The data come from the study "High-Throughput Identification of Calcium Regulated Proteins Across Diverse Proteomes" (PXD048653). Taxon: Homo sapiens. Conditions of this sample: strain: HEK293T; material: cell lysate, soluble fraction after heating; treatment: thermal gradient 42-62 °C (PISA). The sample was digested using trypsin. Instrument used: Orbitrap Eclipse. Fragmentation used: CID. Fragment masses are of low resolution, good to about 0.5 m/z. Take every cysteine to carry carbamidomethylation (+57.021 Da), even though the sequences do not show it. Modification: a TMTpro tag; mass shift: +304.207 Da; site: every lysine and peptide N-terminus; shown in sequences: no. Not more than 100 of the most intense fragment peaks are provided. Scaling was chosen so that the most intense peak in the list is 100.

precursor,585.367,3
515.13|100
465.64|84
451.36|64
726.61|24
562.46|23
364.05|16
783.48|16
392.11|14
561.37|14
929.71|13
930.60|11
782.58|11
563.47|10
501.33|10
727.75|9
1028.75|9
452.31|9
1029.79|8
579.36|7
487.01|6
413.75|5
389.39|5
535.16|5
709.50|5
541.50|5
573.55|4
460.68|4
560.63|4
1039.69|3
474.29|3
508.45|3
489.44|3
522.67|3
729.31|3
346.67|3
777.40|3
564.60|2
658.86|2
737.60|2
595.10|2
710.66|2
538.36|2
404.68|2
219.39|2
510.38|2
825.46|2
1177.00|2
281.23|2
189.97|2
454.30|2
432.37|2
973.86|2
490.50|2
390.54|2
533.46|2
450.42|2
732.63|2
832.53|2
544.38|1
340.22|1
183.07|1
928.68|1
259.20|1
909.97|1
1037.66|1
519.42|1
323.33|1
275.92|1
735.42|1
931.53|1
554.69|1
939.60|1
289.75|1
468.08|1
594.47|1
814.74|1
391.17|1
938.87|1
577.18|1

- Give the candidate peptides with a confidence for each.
  IAPPVFVFQK
Chance of being right: 99%
Other possibilities: none

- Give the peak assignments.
  364.05 y3++
392.11 b5++
451.36 y1
452.31 y1 13C
465.64 b6++
487.01 y5++
489.44 b2
515.13 b7++
561.37 y2-H2O
562.46 y2-NH3
563.47 y2-NH3 13C
709.50 y3-NH3
710.66 y3-NH3 13C
726.61 y3
727.75 y3 13C
782.58 b5
825.46 y4
929.71 b6
1028.75 b7

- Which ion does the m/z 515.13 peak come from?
  m/z 515.13 is b7++: the first 7 residues (IAPPVFV), charge 2+.

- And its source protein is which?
  Ran-binding protein 3 (RANBP3, Q9H6Z4), residues 12 to 21.